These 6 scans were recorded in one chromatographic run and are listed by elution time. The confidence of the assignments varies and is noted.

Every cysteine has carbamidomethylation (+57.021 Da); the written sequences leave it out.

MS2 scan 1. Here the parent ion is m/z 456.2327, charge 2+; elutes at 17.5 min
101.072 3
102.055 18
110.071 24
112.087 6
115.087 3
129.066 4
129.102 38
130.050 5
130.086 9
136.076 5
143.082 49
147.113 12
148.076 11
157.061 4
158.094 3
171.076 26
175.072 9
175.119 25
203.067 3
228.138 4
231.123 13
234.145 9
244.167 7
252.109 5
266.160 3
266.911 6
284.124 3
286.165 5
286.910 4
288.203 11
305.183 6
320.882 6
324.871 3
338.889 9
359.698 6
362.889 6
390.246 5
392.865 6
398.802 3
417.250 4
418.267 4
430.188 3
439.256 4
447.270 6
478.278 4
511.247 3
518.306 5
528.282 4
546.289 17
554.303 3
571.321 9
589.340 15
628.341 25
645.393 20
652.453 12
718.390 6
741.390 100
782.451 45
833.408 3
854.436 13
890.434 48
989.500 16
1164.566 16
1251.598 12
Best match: GP[Oxidation]P[Oxidation]GP[Oxidation]P[Oxidation]GIR
Confidence: 35%
Runners-up: GP[Oxidation]P[Oxidation]GP[Oxidation]P[Oxidation]GLR, 35%; anything else, 30%
Leucine and isoleucine cannot be told apart here.
What each peak is, assuming the first: y1 (175.119) | y2 (288.203) | y5 (571.321) | y5^2+ (286.165) | y6 (628.341) | y7 (741.390) | y8 (854.436) | b2 (171.076) | b3 (284.124) | y1-NH3 (158.094) | a2 (143.082) | imm. R-NH3 (112.087)

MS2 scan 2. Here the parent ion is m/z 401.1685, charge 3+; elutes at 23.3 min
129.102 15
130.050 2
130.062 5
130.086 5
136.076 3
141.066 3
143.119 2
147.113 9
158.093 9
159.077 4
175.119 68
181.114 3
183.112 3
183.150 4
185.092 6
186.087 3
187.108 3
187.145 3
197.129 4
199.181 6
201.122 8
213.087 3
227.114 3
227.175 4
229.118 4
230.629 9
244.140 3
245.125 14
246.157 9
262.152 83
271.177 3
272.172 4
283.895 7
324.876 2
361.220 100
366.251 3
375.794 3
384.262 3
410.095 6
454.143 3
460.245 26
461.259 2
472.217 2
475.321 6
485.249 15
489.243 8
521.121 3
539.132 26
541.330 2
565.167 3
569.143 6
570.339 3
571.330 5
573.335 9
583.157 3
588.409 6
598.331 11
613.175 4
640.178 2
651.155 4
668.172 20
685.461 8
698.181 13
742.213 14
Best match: ITESEEVVSR with an iron(III) ion in place of three protons (+52.911 Da) (unlocalised)
Confidence: 90%
Protein match: Prelamin-A/C (LMNA, P02545)
What each peak is: y1 (175.119) | y2 (262.152) | y3 (361.220) | y3^2+ (181.114) | b5 (613.175) | b6 (742.213) | y1-NH3 (158.093) | y2-H2O (244.140) | y2-NH3 (245.125) | b2-H2O (197.129) | a2 (187.145) | int(VS) (187.108) | int(EV-CO) (201.122) | int(EV) (229.118)

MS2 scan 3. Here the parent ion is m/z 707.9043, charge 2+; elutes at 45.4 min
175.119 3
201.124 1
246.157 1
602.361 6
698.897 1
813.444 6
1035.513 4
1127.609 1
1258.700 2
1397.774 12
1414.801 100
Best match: RLLVESDINSIR
Confidence: 90%
Modified residues: none; Protein match: Keratin, type I cuticular Ha4 (KRT34, O76011); Stretches of unproven order: L2-D7, I8-S10
What each peak is: y1 (175.119) | y5 (602.361) | y11 (1258.700) | b7 (813.444) | b10 (1127.609) | precursor-H2O^2+ (698.897) | precursor (1414.801)

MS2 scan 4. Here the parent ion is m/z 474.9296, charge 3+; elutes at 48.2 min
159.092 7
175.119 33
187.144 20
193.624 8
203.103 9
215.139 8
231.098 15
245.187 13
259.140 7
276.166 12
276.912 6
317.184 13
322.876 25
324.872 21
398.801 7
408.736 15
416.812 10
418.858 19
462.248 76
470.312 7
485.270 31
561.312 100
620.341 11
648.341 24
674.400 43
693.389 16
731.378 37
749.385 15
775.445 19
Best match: SK[Methyl]SPAYTLVWTR
Confidence: 85%
Runners-up: anything else, 15%
Modified residues: methylation on K2; Protein match: Basement membrane-specific heparan sulfate proteoglycan core protein (HSPG2, P98160); Stretches of unproven order: S1-S3, P4-A5
What each peak is: y1 (175.119) | y2 (276.166) | y3 (462.248) | y4 (561.312) | y5 (674.400) | y6 (775.445) | b3 (317.184) | b3^2+ (159.092) | b5 (485.270) | b6 (648.341) | b7 (749.385) | y2-NH3 (259.140) | b7-H2O (731.378) | a6 (620.341) | int(TL-CO) (187.144) | int(TL) (215.139)

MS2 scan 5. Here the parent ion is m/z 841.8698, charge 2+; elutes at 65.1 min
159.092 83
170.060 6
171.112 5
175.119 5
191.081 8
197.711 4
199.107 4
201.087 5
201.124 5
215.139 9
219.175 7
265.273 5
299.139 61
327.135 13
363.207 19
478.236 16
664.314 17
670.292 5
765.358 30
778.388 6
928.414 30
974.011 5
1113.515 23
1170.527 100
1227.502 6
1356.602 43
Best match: unassigned

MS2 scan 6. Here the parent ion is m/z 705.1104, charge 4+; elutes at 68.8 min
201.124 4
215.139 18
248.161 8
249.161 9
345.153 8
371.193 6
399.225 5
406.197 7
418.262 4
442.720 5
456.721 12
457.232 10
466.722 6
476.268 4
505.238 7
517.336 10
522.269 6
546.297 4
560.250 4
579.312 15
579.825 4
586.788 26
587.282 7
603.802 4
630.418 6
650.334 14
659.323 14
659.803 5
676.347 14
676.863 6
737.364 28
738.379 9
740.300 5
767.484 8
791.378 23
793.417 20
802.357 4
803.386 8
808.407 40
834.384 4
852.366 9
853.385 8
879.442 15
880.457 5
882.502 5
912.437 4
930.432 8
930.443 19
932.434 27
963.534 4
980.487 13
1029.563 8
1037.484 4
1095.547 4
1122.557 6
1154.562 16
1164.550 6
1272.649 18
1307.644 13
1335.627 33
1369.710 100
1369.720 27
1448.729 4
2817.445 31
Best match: ELQLHGN[Deamidated]HLEYIPDGAFDHLVGLTK
Confidence: 90%
Modified residues: deamidation on N7; Protein match: Leucine-rich repeat-containing protein 15 (LRRC15, Q8TF66); Stretches of unproven order: E1-Q3, L4-H8, G15-A16, G22-L23, T24-K25
What each peak is: y2 (248.161) | y4 (418.262) | y5 (517.336) | y6 (630.418) | y7 (767.484) | y8 (882.502) | y9 (1029.563) | y11^2+ (579.312) | y12 (1272.649) | y13 (1369.710) | b3 (371.193) | b8 (930.443) | b9^2+ (522.269) | b10^2+ (586.788) | b11 (1335.627) | b12 (1448.729) | y4-NH3^2+ (201.124) | y13-H2O^2+ (676.347) | y16-NH3^2+ (879.442) | b8-H2O (912.437) | b8-H2O^2+ (456.721) | b10-H2O (1154.562) | b11-H2O^2+ (659.323) | b11-NH3^2+ (659.803) | a2 (215.139) | a11 (1307.644) | int(LEY) (406.197)

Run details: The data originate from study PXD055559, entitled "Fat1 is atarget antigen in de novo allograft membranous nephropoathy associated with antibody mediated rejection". The sample derives from Homo sapiens. The study searched for the target antigen of PLA2R-negative de novo membranous nephropathy in kidney allografts by laser microdissection of glomeruli and mass spectrometry. Glomeruli from de novo membranous nephropathy cases with concurrent antibody-mediated rejection were analysed. Sample conditions: material: kidney allograft glomeruli (laser-microdissected, FFPE). The enzyme used for digestion was trypsin. Spectra from Q Exactive.